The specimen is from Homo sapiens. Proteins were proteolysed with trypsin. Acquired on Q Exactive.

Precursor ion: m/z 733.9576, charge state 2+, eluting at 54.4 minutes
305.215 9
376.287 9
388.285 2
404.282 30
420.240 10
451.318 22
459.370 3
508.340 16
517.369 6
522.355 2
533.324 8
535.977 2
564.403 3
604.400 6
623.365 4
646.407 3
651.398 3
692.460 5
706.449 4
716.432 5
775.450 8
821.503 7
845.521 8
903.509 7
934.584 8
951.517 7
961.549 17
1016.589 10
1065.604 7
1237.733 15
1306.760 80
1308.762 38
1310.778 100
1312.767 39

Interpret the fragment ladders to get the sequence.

The precursor's neutral mass is 1465.901 Da, given m/z 733.9576 and charge 2+.

With water plus a proton (19.018) as the starting point, the y ladder from the C-terminus reads:
y1 451.318: +432.300 = K(+304.21)
y2 564.403: +113.085 = L/I
y3 692.460: +128.057 = Q
y4 821.503: +129.043 = E
y5 934.584: +113.081 = L/I
Subtract the last y ion from the whole peptide (MH+): 532.32 = possibly D + L/I, or E + V, after taking off the terminal +304.21

Here is the b series, read from the N-terminus and starting from a proton (1.007):
b1 404.282: +403.275 = V with the terminal +304.21
b2 533.324: +129.042 = E
b3 646.407: +113.083 = L/I
b4 775.450: +129.043 = E
b5 903.509: +128.059 = Q
b6 1016.589: +113.080 = L/I
Delta (MH+ - H2O - last b): 432.31 = K(+304.21)

Record: peptide [TMTpro]-VELEQLK[TMTpro], matched; mass 1465.900 Da, calculated. Telling L from I takes more than these masses.

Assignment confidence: almost certain
Annotation: 305.215: whole tag, 376.287: a1, 404.282: b1, 451.318: y1, 533.324: b2, 564.403: y2, 646.407: b3, 692.460: y3, 775.450: b4, 821.503: y4, 903.509: b5, 934.584: y5, 1016.589: b6